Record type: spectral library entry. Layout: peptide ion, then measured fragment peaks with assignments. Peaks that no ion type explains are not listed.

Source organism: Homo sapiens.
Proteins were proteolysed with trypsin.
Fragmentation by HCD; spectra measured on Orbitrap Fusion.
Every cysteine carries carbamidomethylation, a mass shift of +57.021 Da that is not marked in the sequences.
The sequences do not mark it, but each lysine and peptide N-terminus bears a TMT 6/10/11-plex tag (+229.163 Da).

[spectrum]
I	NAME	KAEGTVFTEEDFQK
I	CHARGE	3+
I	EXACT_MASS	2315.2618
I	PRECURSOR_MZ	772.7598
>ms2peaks
120.080 [398] (F immonium);
203.102 [61] (TE-CO internal);
230.169 [643] (cleaved tag);
231.098 [82] (TE internal);
294.217 [67] (b1++);
329.735 [54] (b2++);
376.275 [518] (y1+);
394.254 [165] (b3++);
422.766 [127] (b4++);
464.287 [100] (b5-H2O++);
473.290 [999] (b5++);
487.310 [152] (y2-NH3+);
504.333 [343] (y2+);
513.819 [74] (b6-H2O++);
522.824 [740] (b6++);
587.430 [110] (b1+);
596.359 [529] (b7++);
637.877 [190] (b8-H2O++);
646.884 [168] (b8++);
651.400 [508] (y3+);
702.398 [68] (b9-H2O++);
711.403 [160] (b9++);
766.428 [340] (y4+);
767.087 [60] (precursor-NH3+++);
775.924 [77] (b10++);
787.502 [88] (b3+);
833.440 [211] (b11++);
844.527 [83] (b4+);
877.467 [68] (y5-H2O+);
895.468 [266] (y5+);
917.579 [125] (a5+);
945.576 [285] (b5+);
1006.508 [69] (y6-H2O+);
1016.647 [84] (a6+);
1024.509 [205] (y6+);
1044.642 [185] (b6+);
1125.555 [246] (y7+);
1163.715 [56] (a7+);
1191.710 [104] (b7+);
1272.627 [175] (y8+)
Chance of being right: 99%

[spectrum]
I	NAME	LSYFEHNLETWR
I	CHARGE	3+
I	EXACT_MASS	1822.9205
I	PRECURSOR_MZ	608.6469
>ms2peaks
120.080 [999] (F immonium);
136.075 [342] (Y immonium);
158.092 [72] (y1-NH3+);
159.091 [702] (W immonium);
175.119 [314] (y1+);
230.169 [953] (cleaved tag);
315.259 [87] (a1+);
343.251 [233] (b1+);
344.169 [107] (y2-NH3+);
430.287 [316] (b2+);
462.248 [193] (y3+);
478.240 [71] (y7++);
560.780 [68] (b7++);
565.354 [158] (a3+);
575.348 [94] (b3-H2O+);
591.291 [129] (y4+);
593.352 [458] (b3+);
704.378 [263] (y5+);
740.416 [322] (b4+);
801.392 [106] (y6-NH3+);
818.415 [436] (y6+);
841.460 [137] (a5+);
869.461 [430] (b5+);
955.471 [163] (y7+)
Chance of being right: 99%

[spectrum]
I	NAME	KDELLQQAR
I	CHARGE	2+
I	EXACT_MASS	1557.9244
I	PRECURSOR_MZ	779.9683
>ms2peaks
158.092 [200] (y1-NH3+);
175.119 [794] (y1+);
229.130 [130] (y2-NH3+);
230.169 [999] (cleaved tag);
246.156 [169] (y2+);
357.192 [101] (y3-NH3+);
374.212 [139] (y3+);
472.793 [381] (b4++);
529.337 [583] (b5++);
559.429 [113] (a1+);
587.434 [166] (b1+);
593.365 [455] (b6++);
648.883 [106] (b7-NH3++);
657.394 [495] (b7++);
692.901 [295] (b8++);
702.450 [705] (b2+);
728.440 [295] (y6+);
770.964 [248] (precursor-H2O++);
771.455 [709] (precursor-NH3++);
803.507 [130] (a3+);
831.502 [240] (b3+);
857.478 [998] (y7+);
916.586 [150] (a4+);
944.578 [212] (b4+);
972.512 [305] (y8+);
1057.662 [294] (b5+);
1185.729 [292] (b6+);
1313.777 [257] (b7+)
Chance of being right: 99%

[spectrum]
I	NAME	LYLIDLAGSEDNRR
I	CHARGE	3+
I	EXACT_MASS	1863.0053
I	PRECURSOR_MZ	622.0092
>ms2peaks
136.076 [490] (Y immonium);
158.092 [83] (y1-NH3+);
175.119 [554] (y1+);
223.134 [308] (y3++);
230.170 [999] (cleaved tag);
280.649 [99] (y4++);
315.259 [129] (a1+);
343.253 [231] (b1+);
428.236 [99] (y3-NH3+);
452.713 [87] (y8++);
506.318 [461] (b2+);
509.258 [363] (y9++);
543.261 [93] (y4-NH3+);
619.401 [494] (b3+);
732.487 [105] (b4+);
759.342 [70] (y6-NH3+);
816.352 [204] (y7-NH3+);
833.384 [83] (y7+);
847.512 [703] (b5+);
887.399 [158] (y8-NH3+);
960.581 [69] (b6+)
Chance of being right: 99%

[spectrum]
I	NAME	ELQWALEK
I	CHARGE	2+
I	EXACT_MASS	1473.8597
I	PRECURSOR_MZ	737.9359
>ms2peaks
159.091 [75] (W immonium);
230.170 [999] (cleaved tag);
242.149 [50] (LQ internal);
331.217 [234] (a1+);
359.211 [506] (b1+);
376.275 [492] (y1+);
444.301 [88] (a2+);
472.295 [255] (b2+);
505.317 [283] (y2+);
572.359 [103] (a3+);
600.353 [511] (b3+);
618.401 [187] (y3+);
689.437 [255] (y4+);
758.436 [118] (a4+);
786.433 [221] (b4+);
829.478 [46] (a5+);
857.471 [241] (b5+);
875.517 [251] (y5+);
970.558 [114] (b6+);
986.556 [51] (y6-NH3+);
1003.578 [83] (y6+);
1099.597 [86] (b7+);
1116.657 [93] (y7+)
Chance of being right: 99%